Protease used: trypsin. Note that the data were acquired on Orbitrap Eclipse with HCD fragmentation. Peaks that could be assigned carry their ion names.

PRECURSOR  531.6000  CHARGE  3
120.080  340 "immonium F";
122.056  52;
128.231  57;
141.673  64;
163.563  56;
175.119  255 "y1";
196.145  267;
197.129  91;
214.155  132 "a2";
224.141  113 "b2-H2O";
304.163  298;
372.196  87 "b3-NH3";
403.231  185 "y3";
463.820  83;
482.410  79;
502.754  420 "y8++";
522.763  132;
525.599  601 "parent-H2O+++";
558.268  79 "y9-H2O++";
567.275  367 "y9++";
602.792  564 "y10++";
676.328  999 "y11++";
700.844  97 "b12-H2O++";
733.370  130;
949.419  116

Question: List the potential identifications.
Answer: QLFAEMRAQDLDR
Estimated confidence: firm, 99%

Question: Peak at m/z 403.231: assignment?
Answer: m/z 403.231 is labelled y3, which refers to the last 3 residues (LDR), charge 1+.

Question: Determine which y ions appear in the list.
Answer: y1, y3, y8, y9, y10 and y11.

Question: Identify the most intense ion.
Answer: It is y11++ at m/z 676.328: the last 11 residues (FAEMRAQDLDR), charge 2+.